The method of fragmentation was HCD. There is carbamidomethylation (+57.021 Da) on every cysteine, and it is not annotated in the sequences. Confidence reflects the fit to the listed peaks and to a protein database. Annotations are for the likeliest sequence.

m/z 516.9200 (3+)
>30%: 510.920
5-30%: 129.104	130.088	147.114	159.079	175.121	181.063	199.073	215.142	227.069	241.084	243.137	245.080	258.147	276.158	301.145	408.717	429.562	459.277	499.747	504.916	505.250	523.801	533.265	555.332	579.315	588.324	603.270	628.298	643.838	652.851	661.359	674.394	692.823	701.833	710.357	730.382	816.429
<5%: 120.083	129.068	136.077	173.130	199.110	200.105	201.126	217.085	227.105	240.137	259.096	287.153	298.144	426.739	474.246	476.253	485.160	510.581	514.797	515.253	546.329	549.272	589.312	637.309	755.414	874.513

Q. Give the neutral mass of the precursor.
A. Evaluating 3 × (m/z − 1.00728) gives 1547.738 Da.

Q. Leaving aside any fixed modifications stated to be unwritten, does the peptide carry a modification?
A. No, nothing to report.

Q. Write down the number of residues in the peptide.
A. 12 residues.

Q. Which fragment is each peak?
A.
510.920	parent-H2O+++
129.104	y1-H2O
147.114	y1
628.298	b10-H2O++
701.833	b11++
710.357	y11++
692.823	b11-H2O++
130.088	y1-NH3
652.851	y10++
227.069	b2-H2O
258.147	y2-H2O
579.315	y9-H2O++
276.158	y2
588.324	y9++
643.838	y10-H2O++
459.277	y7++
661.359	y5
533.265	y4
241.084	int EE-H2O
245.080	b2
499.747	b8-H2O++
523.801	y8++
637.309	b10++
259.096	int EE
514.797	y8-H2O++
515.253	y4-H2O
485.160	b4-H2O
217.085	a2

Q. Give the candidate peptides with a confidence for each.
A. EDEEEKKKQEEK
Match confidence: high

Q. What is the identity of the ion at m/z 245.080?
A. The m/z 245.080 peak is b2, meaning the first 2 residues (ED), charge 1+.

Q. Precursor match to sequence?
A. The error is +4.3 ppm relative to the theoretical m/z of 516.9178.

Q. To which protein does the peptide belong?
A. Putative heat shock protein HSP 90-alpha A5 (HSP90AA5P, Q58FG0), residues 238 to 249; the same sequence is also encoded elsewhere (other genes: 1).

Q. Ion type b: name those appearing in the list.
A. b2, b10 and b11.